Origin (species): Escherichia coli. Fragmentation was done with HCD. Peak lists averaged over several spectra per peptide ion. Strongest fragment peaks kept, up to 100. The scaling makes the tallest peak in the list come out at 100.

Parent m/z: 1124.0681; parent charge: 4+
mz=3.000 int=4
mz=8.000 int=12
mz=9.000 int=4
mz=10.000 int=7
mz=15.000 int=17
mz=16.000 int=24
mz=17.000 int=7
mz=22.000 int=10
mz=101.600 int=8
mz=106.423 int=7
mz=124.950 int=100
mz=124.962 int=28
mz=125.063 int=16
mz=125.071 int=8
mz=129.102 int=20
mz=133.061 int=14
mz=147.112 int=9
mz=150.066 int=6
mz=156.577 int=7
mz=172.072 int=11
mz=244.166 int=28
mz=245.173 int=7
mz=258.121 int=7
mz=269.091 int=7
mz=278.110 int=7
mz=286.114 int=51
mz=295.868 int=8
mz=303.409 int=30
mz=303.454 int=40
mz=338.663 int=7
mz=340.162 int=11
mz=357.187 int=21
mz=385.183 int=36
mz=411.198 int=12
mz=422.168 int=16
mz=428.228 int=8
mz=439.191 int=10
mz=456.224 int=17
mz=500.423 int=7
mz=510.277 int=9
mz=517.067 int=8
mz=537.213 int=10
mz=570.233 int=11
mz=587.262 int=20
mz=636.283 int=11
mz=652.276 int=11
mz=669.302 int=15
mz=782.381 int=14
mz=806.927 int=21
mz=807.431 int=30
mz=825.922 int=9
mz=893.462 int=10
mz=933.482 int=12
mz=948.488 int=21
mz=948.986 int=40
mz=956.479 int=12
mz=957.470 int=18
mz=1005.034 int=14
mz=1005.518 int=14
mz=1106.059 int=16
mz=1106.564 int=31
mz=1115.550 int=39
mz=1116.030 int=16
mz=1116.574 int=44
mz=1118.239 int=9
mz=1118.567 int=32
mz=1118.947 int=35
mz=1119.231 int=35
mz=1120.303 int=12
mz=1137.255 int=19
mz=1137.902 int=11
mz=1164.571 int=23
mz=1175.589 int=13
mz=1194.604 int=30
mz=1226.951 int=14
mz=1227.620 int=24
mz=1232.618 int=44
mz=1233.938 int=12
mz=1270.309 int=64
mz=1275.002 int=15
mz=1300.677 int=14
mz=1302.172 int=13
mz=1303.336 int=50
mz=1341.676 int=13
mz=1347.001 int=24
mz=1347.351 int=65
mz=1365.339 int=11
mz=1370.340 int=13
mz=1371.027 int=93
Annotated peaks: 147.112: y(1) +K; 956.479: y(8); 1227.620: y(11) +IGT; 806.927: y(15)^2; 948.488: y(18)^2 +PAD; 1005.034: y(19)^2 +I; 1106.059: y(21)^2 +SD; 1370.340: y(39)^3; 172.072: b(2) +GN; 286.114: b(3) +N; 385.183: b(4) +V; 456.224: b(5) +A; 587.262: b(6) +M; 129.102: y(1)-H2O; 269.091: b(3)-NH3; 439.191: b(5)-NH3; 570.233: b(6)-NH3; 669.302: b(7)-NH3; 782.381: b(8)-NH3; 258.121: a(3); 357.187: a(4); 428.228: a(5); 807.431: y(15)^2+i; 948.986: y(18)^2+i; 1106.564: y(21)^2+i
Best hit: GNNVAMVINGDQGTISRIDVLDSDIPADTGVKIGTPFSDLYSK
Estimated confidence: 0.90
Modified residues: none | Formula: C194H314N52O68S | Calculated monoisotopic mass: 4492.2432 Da | Explained intensity: 27%